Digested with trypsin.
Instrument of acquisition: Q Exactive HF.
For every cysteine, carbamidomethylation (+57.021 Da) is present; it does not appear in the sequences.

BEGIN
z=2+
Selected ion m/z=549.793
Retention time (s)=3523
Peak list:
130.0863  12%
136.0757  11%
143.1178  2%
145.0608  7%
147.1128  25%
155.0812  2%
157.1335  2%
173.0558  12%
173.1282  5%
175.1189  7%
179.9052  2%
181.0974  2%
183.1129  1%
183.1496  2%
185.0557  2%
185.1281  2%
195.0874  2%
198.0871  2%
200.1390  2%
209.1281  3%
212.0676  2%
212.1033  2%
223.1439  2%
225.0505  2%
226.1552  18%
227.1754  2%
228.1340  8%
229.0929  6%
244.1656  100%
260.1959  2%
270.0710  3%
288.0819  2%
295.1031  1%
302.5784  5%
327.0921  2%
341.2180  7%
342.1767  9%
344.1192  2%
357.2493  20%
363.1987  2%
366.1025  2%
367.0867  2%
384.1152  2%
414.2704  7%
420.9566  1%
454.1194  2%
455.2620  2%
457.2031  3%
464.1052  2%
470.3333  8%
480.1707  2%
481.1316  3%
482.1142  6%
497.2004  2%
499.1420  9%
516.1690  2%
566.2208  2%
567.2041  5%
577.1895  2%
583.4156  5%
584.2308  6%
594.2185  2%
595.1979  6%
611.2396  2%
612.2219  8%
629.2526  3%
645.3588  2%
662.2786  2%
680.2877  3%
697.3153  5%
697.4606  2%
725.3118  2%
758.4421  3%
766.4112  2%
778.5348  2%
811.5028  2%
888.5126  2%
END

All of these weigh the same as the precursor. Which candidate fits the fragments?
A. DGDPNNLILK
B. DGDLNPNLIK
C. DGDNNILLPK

It is C, DGDNNILLPK.

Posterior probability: 99%
Annotation: 244.17 y2 | 147.11 y1 | 357.25 y3 | 226.16 y2-H2O | 173.06 b2 | 130.09 y1-NH3 | 342.18 NNI internal | 499.14 b5-NH3 | 612.22 b6-NH3 | 470.33 y4 | 228.13 NI internal | 341.22 NIL internal | 145.06 a2 | 229.09 NN internal | 583.42 y5 | 457.20 DNNI internal | 629.25 b6 | 270.07 b3-H2O | 811.50 y7 | 344.12 DNN internal | 455.26 NNIL internal | 288.08 b3 | 516.17 b5 | 697.46 y6 | 384.12 b4-H2O | 200.14 NI-CO internal | 725.31 b7-NH3 | 227.18 IL internal | 611.24 b6-H2O